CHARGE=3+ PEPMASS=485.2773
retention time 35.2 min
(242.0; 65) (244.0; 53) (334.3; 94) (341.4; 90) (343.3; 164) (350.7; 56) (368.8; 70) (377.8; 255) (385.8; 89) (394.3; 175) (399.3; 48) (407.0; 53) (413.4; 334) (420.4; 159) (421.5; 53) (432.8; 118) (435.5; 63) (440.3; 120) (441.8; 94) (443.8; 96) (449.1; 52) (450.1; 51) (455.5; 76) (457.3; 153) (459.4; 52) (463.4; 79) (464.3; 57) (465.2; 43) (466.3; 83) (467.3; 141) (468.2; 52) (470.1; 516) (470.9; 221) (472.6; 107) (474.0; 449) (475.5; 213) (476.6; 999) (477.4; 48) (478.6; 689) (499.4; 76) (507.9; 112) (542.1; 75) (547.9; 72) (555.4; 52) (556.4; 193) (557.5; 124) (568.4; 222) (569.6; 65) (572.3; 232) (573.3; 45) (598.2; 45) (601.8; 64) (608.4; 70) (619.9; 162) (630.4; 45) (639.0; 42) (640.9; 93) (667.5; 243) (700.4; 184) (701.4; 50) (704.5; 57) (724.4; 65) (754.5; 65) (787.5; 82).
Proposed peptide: KLVVQVSQDNPAR
Assignment confidence: 99%
Monoisotopic mass: 1452.8049 Da
Intensity explained: 33%
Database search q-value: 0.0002
Protein match: Uncharacterized protein (BAE27_10560, A0A1E7YLE7)
Taxon: Acidithiobacillus caldus
Observed mass: 1452.810 Da
Residues whose order the peaks leave open: K1-V3, P11-R13
Peak assignments: [(334.3, "b6 2+"), (341.4, "b3"), (343.3, "y3"), (350.7, "y6 2+"), (377.8, "b7 2+"), (394.3, "y7 2+"), (432.8, "b8-H2O 2+"), (440.3, "b4"), (441.8, "b8 2+"), (443.8, "y8 2+"), (457.3, "y4"), (507.9, "y9 2+"), (556.4, "b10 2+"), (568.4, "b5"), (569.6, "b5 M+1"), (572.3, "y5"), (573.3, "y5 M+1"), (667.5, "b6"), (700.4, "y6"), (701.4, "y6 M+1"), (754.5, "b7"), (787.5, "y7")]

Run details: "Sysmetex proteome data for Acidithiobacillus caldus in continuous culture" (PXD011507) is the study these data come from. The sample is from Acidithiobacillus caldus. Proteins were cut into peptides with trypsin. The spectra come from LTQ Orbitrap Elite, and fragmentation was by CID. Fragment tolerance: 0.5 m/z.